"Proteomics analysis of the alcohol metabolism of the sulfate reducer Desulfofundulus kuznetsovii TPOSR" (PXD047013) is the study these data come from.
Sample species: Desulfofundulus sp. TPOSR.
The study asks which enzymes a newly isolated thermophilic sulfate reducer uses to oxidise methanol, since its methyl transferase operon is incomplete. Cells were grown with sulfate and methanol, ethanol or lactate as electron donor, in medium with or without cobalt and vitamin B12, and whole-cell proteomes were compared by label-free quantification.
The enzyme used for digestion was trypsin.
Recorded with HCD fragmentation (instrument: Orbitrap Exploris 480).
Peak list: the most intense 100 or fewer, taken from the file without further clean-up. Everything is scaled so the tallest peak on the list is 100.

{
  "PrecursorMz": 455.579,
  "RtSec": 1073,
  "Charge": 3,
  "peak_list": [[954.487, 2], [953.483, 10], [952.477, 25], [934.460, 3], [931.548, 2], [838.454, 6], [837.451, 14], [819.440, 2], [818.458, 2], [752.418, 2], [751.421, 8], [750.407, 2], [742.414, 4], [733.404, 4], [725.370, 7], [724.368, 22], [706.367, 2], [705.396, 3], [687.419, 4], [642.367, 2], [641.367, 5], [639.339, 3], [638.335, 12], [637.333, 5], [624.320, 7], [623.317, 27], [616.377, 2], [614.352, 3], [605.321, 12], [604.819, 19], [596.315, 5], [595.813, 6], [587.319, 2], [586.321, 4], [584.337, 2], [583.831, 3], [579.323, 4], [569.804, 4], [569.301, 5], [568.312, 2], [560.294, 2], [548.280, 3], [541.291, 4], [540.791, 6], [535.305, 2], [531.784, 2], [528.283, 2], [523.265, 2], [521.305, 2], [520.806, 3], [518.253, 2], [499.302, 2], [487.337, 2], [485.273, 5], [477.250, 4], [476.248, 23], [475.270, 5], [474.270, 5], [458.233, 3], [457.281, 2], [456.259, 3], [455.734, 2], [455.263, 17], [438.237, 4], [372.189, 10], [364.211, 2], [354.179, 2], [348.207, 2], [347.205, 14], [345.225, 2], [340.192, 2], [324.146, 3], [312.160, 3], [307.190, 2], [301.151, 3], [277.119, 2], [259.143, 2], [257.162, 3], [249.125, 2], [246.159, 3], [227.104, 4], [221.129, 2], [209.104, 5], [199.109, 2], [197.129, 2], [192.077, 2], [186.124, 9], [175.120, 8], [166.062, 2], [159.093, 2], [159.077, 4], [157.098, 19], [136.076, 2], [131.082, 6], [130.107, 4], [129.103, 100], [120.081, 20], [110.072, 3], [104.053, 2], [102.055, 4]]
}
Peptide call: GVAGKDLTFETAR (confident, 99%)
PTMs: none | Theoretical neutral mass: 1363.7096 Da | Precursor neutral mass: 1363.715 Da | Residues the ladder does not order: G1-V2
Ion assignments: 102.055 [immonium E], 120.081 [immonium F], 129.103 [a2], 130.107 [a2 13C], 157.098 [b2], 175.120 [y1], 186.124 [internal GK], 221.129 [internal TF-CO], 246.159 [y2], 249.125 [internal TF], 257.162 [internal AGK], 277.119 [internal FE], 301.151 [internal GKD], 312.160 [y5^2+], 347.205 [y3], 348.207 [y3 13C], 372.189 [internal AGKD], 476.248 [y4], 477.250 [y4 13C], 528.283 [b6], 531.784 [y9-H2O^2+], 540.791 [y9^2+], 541.291 [y9^2+ 13C], 560.294 [b11^2+], 569.301 [y10^2+], 569.804 [y10^2+ 13C], 595.813 [b12^2+], 596.315 [b12^2+ 13C], 604.819 [y11^2+], 605.321 [y11^2+ 13C], 623.317 [y5], 624.320 [y5 13C], 641.367 [b7], 642.367 [b7 13C], 724.368 [y6], 725.370 [y6 13C], 742.414 [b8], 819.440 [y7-H2O], 837.451 [y7], 838.454 [y7 13C], 934.460 [y8-H2O], 952.477 [y8], 953.483 [y8 13C], 954.487 [y8 13C2]